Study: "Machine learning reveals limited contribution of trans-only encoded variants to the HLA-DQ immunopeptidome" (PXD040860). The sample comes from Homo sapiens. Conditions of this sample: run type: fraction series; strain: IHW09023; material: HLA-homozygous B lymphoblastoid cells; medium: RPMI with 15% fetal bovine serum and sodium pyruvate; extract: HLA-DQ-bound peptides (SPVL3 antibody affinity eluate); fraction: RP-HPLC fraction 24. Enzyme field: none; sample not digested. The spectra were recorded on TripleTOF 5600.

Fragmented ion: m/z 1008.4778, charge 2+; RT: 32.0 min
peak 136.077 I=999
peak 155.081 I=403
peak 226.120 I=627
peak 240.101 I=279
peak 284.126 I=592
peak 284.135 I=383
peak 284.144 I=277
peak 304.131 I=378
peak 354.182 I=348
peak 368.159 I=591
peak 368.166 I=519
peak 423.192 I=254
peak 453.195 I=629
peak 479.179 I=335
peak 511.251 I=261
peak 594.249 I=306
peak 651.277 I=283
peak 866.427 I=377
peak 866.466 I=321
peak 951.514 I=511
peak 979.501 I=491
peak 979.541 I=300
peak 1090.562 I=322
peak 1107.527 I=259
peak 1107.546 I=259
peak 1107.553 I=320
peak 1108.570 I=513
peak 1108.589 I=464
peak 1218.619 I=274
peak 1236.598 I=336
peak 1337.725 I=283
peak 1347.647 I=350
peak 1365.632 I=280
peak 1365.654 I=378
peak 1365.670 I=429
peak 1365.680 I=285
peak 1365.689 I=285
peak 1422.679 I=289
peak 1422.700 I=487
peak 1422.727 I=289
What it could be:
- EEPRAPWIEQEGPEYW: 90%
Mods: none
Cleavages seen: 7 of 15
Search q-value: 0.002
Measured neutral mass: 2014.941 Da
Order not shown by the fragments: E1-W7, P13-E14, Y15-W16
Fragment assignments: 368.16 -> y2 +YW; 594.25 -> y4 +PE; 651.28 -> y5 +G; 866.43 -> b7; 979.50 -> b8 +I; 1108.57 -> b9 +E; 1236.60 -> b10 +Q; 1365.65 -> b11 +E; 1422.68 -> b12 +G; 479.18 -> y3-H2O; 1090.56 -> b9-H2O; 1218.62 -> b10-H2O; 1347.65 -> b11-H2O; 951.51 -> a8; 284.13 -> EGP internal; 136.08 -> immonium Y